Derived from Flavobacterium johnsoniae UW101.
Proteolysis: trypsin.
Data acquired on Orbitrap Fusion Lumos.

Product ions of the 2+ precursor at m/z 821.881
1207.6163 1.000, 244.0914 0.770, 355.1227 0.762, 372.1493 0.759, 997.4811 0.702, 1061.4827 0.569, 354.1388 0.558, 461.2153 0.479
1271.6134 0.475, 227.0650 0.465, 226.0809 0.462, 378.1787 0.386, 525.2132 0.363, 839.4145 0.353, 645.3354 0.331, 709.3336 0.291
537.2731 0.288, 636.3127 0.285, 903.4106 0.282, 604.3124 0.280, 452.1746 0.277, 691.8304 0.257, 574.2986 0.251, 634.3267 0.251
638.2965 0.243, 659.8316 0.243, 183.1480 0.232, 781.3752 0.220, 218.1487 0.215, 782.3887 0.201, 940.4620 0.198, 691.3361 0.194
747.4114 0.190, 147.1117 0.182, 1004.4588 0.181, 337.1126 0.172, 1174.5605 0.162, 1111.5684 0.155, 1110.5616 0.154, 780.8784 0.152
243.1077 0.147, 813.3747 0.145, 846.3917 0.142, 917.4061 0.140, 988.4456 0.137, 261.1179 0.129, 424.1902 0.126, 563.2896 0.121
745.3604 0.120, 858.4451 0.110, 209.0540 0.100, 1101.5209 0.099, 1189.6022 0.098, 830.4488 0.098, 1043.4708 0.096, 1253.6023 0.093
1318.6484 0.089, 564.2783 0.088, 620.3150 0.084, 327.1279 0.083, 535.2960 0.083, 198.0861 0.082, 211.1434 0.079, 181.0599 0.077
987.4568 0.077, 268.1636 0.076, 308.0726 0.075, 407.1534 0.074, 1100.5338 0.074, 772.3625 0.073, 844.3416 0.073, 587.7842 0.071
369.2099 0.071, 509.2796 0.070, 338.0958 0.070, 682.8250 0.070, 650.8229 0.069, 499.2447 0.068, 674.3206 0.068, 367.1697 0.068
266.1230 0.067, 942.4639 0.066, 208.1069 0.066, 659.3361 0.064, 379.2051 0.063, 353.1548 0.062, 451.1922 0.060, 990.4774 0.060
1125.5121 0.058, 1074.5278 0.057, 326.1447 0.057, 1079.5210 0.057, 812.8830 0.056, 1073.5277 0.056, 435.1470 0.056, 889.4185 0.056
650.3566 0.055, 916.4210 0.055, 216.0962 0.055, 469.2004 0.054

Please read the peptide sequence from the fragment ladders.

The 2+ precursor at m/z 821.881 corresponds to a neutral mass of 1641.747 Da.

The y series is read from the C-terminus and starts from water plus a proton (19.018):
y1 147.1117: +128.0939 = K
y2 218.1487: +71.0370 = A
y3 378.1787: +160.0300 = C(+57.02)
y4 525.2132: +147.0345 = M(+15.99)
y5 638.2965: +113.0833 = L/I
y6 709.3336: +71.0371 = A
y7 846.3917: +137.0581 = H
y8 903.4106: +57.0189 = G
y9 1004.4588: +101.0482 = T
y10 1061.4827: +57.0239 = G
y11 1174.5605: +113.0778 = L/I
y12 1271.6134: +97.0529 = P
Taking the last y ion from MH+ leaves 371.14 = residues left unassigned

The b-ion series, read from the N-terminus, with a start of 1.007 (one proton):
b2 244.0914: +243.0841 = perhaps D + Q, or E + N, or G + W (order unknown)
b3 372.1493: +128.0579 = Q
b4 469.2004: +97.0511 = P

From these steps alone: <gap 243.0841>QPLGTGHALM(ox)C(cam)AK. L is written for L/I.

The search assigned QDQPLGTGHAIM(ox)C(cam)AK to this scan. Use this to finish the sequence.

QD weighs 243.086, for the gap of 243.0841.
The peptide's calculated mass is 1641.760 Da.

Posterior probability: 0.99
Annotated peaks: 1207.62 = y12-CH4SO, 244.09 = b2, 355.12 = b3-NH3, 372.15 = b3, 997.48 = y10-CH4SO, 1061.48 = y10, 354.14 = b3-H2O, 461.22 = y4-CH4SO, 1271.61 = y12, 227.07 = b2-NH3, 226.08 = b2-H2O, 378.18 = y3, 525.21 = y4, 839.41 = y8-CH4SO, 645.34 = y6-CH4SO, 709.33 = y6, 636.31 = y12^2, 903.41 = y8, 604.31 = y12-CH4SO^2, 452.17 = b4-NH3, 691.83 = y13-NH3^2, 574.30 = y5-CH4SO, 638.30 = y5, 183.15 = int. PL-CO, 218.15 = y2, 782.39 = y7-CH4SO, 940.46 = y9-CH4SO, 691.34 = y13-H2O^2, 147.11 = y1, 1004.46 = y9, 1174.56 = y11, 1111.57 = y11-CH4SO M+1, 1110.56 = y11-CH4SO, 813.37 = parent-NH3^2, 846.39 = y7, 917.41 = b9-NH3, 988.45 = b10-NH3, 563.29 = int. PLGTGH, 1101.52 = b11-NH3, 1043.47 = y10-H2O, 1253.60 = y12-H2O, 564.28 = b5-H2O, 211.14 = int. PL, 987.46 = b10-H2O, 268.16 = int. PLG, 308.07 = int. M(ox)C(cam), 1100.53 = b11-H2O, 587.78 = y11^2, 369.21 = int. PLGT, 367.17 = int. TGHA, 266.12 = int. GHA, 379.21 = int. GHAI, 353.15 = int. GTGH, 451.19 = b4-H2O, 812.88 = parent-H2O^2, 916.42 = b9-H2O, 216.10 = a2, 469.20 = b4